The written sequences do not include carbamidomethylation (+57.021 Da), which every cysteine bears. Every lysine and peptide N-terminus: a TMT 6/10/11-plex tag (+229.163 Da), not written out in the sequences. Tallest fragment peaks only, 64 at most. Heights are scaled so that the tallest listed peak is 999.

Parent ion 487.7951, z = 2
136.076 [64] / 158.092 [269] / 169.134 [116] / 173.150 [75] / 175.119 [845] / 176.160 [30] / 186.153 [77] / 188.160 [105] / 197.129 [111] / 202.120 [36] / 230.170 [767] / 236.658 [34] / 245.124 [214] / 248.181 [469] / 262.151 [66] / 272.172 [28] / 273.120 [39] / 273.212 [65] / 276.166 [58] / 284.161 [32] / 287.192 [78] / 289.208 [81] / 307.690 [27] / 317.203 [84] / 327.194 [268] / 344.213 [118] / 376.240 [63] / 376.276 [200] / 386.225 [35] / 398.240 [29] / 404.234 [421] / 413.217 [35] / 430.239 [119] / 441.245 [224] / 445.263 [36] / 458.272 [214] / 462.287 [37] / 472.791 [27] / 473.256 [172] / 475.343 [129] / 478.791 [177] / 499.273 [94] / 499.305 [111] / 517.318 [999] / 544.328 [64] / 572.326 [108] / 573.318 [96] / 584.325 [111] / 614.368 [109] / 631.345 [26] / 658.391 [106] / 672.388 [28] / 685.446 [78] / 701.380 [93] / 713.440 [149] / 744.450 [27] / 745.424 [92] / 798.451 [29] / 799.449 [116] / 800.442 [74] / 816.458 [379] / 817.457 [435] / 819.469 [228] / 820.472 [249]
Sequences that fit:
* SSIPVSR	80%
* SSLPVSR	20%
Peak labels (top candidate): y(1) (175.119); y(2) (262.151); y(4) (458.272); y(6) (658.391); b(1) (317.203); b(2) (404.234); b(3) (517.318); b(4) (614.368); b(5) (713.440); y(1)-NH3 (158.092); y(2)-NH3 (245.124); y(4)-NH3 (441.245); b(2)-H2O (386.225); b(3)-H2O (499.305); a(1) (289.208); a(2) (376.240); a(5) (685.446); precursor-H2O++ (478.791); int PV-CO (169.134); int PV (197.129); int PVS (284.161); tag ion (230.170)

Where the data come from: The sample derives from Homo sapiens. The sample: material: lung tissue; clinical group: never-smoker lung adenocarcinoma without EGFR or ALK alteration; extract: tryptic peptides, high-pH reversed-phase fraction, global proteome; fraction: 14. enzyme=trypsin. MS instrument: Q Exactive | fragmentation: HCD.